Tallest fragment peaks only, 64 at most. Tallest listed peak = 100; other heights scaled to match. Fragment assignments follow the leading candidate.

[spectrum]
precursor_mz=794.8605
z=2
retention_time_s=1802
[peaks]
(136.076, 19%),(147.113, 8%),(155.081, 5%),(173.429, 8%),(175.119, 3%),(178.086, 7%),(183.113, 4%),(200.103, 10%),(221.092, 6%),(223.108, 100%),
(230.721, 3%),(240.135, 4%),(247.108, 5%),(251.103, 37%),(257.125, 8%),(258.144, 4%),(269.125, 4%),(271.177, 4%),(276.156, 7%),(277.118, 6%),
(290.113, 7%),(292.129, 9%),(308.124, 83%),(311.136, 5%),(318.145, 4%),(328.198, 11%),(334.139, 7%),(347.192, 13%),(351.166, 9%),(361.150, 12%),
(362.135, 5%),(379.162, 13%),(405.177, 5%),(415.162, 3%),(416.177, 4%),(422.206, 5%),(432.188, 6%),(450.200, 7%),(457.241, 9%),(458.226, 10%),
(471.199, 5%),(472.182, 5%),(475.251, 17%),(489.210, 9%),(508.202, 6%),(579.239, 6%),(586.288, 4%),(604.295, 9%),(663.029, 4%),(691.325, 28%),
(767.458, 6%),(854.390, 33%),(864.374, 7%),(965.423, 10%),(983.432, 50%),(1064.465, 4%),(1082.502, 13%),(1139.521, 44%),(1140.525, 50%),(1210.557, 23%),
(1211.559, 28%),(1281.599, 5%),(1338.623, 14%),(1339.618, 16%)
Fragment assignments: {"147.113": "y1 +K", "276.156": "y2 +E", "347.192": "y3 +A", "475.251": "y4 +Q", "604.295": "y5 +E", "691.325": "y6 +S", "854.390": "y7 +Y", "983.432": "y8 +E", "1082.502": "y9 +V", "1139.521": "y10 +G", "1210.557": "y11 +A", "1281.599": "y12 +A", "1338.623": "y13 +G", "251.103": "b2 +SY", "308.124": "b3 +G", "379.162": "b4 +A", "450.200": "b5 +A", "258.144": "y2-H2O", "457.241": "y4-H2O", "458.226": "y4-NH3", "586.288": "y5-H2O", "965.423": "y8-H2O", "290.113": "b3-H2O", "361.150": "b4-H2O", "432.188": "b5-H2O", "489.210": "b6-H2O", "223.108": "a2", "351.166": "a4", "422.206": "a5", "200.103": "internal QA", "221.092": "internal YG", "257.125": "internal GAAG", "292.129": "internal YGA", "416.177": "internal SEQA", "508.202": "internal YSEQ", "136.076": "immonium Y", "1140.525": "y10 13C", "1211.559": "y11 13C", "1339.618": "y13 13C"}
Ranked matches:
#1 SYGAAGVEYSEQAEK: 99%
Mods: none | Matched intensity: 85% | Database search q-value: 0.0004 | Order not fixed by the main ion series: S1-Y2

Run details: The digesting enzyme was trypsin. Instrument: Orbitrap Fusion; fragmentation: HCD.